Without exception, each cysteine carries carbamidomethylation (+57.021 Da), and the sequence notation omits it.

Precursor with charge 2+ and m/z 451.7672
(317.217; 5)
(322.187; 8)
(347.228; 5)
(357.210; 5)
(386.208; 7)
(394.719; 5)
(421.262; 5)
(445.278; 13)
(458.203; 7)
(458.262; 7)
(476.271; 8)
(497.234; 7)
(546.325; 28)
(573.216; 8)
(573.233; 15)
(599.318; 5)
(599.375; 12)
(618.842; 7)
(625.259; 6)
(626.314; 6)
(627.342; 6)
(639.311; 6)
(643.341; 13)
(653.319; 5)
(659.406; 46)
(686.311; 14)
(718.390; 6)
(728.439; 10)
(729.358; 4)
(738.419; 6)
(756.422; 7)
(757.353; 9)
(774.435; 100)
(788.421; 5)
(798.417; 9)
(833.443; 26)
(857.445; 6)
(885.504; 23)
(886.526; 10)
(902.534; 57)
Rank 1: KDLTGAGLK - confident, 99%
Modified residues: none | Precursor mass error: -3.8 ppm | Explained intensity: 54% | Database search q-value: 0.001 | Species: Chryseobacterium nematophagum | Neutral mass: 901.520 Da | Cleavage: one end was not made by the enzyme
Interpreted peaks: 317.217 (y3), 357.210 (b3), 445.278 (y5), 458.262 (b4), 546.325 (y6), 626.314 (b7-NH3), 643.341 (b7), 659.406 (y7), 738.419 (b8-H2O), 756.422 (b8), 774.435 (y8), 902.534 (precursor)

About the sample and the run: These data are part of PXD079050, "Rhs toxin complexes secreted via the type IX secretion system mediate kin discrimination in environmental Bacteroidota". Material from Chryseobacterium nematophagum was analysed. Recorded for this sample: material: culture supernatant (secreted proteins); time: overnight culture; extract: TCA precipitation. Digestion was done with trypsin. Instrument for these spectra: timsTOF HT.